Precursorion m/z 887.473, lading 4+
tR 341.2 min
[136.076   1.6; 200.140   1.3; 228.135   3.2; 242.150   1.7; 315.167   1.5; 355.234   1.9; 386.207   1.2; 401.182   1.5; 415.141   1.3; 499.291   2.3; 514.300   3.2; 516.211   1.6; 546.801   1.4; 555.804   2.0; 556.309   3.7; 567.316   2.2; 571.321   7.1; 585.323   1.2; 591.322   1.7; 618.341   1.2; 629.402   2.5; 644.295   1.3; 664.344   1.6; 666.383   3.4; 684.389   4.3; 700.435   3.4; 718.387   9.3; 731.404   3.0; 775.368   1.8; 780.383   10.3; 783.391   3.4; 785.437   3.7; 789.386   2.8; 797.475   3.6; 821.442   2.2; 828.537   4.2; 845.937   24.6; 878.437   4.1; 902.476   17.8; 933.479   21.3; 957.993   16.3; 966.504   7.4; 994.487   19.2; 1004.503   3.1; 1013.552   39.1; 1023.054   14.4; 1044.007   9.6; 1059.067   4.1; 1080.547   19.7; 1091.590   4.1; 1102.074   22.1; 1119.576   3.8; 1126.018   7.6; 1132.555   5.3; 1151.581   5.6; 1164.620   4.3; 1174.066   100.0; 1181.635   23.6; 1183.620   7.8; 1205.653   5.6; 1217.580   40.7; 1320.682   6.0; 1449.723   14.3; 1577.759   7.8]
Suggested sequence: EVLKDVLTDPAYSALQLLQEDDFDKAAQLAVK (very strong)
PTMs: none
Molecular formula: C159H256N38O53
Calculated monoisotopic mass: 3545.8505 Da
Cleavages seen: 18 of 31
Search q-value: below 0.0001
Protein: Succinate--CoA ligase [ADP-forming] subunit beta, mitochondrial (BN1205_093800, A0A0F7V455)
Protein positions: 447-478
Protein's organism: Toxoplasma gondii
Measured neutral mass: 3545.863 Da
Stretches of unproven order: E1-D5, T8-D9, S13-A14, D22-D24, A27-K32
Explained peaks: 136.076 (immonium Y) | 200.140 (int KA) | 242.150 (int LQ) | 315.167 (int DKA) | 355.234 (int LQL) | 546.801 (b10-H2O++) | 555.804 (b10++) | 567.316 (b5-H2O) | 585.323 (b5) | 591.322 (b11++) | 629.402 (y6) | 664.344 (b12-NH3++) | 666.383 (b6-H2O) | 684.389 (b6) | 700.435 (y7) | 780.383 (y14-H2O++) | 789.386 (y14++) | 797.475 (b7) | 828.537 (y8) | 845.937 (y15++) | 902.476 (y16++) | 957.993 (y17-NH3++) | 966.504 (y17++) | 1013.552 (b9) | 1023.054 (y18++) | 1102.074 (y20++) | 1164.620 (b11-NH3) | 1181.635 (b11) | 1183.620 (y21++) | 1205.653 (y11) | 1320.682 (y12) | 1449.723 (y13) | 1577.759 (y14)

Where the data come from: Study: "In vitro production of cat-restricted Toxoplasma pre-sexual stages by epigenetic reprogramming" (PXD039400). The study's record names Homo sapiens and Toxoplasma gondii RH. Digested with trypsin. Measured on Q Exactive HF.